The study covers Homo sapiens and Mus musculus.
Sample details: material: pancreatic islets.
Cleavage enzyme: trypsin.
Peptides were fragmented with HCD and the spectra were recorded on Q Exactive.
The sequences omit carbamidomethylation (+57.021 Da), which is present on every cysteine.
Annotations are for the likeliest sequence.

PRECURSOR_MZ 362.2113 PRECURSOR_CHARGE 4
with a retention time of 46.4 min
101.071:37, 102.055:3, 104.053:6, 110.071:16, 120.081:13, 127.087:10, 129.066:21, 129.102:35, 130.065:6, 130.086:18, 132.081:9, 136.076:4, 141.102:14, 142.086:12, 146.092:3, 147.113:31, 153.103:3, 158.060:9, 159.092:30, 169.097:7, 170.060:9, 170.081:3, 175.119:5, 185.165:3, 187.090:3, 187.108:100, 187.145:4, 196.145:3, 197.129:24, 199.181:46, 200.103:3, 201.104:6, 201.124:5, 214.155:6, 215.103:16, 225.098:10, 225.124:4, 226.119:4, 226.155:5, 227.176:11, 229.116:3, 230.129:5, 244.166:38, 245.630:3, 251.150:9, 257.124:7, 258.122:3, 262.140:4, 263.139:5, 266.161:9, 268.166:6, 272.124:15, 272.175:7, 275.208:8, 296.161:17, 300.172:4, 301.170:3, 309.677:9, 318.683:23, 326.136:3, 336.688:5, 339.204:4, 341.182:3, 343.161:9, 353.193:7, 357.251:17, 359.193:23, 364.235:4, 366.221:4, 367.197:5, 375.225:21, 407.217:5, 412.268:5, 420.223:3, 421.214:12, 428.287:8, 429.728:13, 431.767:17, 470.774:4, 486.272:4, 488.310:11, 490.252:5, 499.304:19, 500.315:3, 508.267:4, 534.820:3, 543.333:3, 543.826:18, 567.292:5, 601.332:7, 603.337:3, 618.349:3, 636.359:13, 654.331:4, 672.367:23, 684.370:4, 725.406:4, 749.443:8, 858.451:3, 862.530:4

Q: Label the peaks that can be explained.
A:
101.071  imm Q
110.071  imm H
129.102  y1-18
130.086  y1-17
147.113  y1
187.108  a2
215.103  b2
257.124  int. GAQ
272.124  b3
275.208  y2
309.677  y5-18^2+
318.683  y5^2+
343.161  b4
353.193  int. SHK
364.235  int. LLH
366.221  y6-18^2+
375.225  y6^2+
412.268  y3
431.767  y7^2+
488.310  y8^2+
490.252  int. HSHK
499.304  y4
543.333  y9-18^2+
543.826  y9-17^2+
618.349  y5-18
636.359  y5
749.443  y6
862.530  y7

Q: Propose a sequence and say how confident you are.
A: DVGAQILLHSHKK
Certainty: near certain, 99%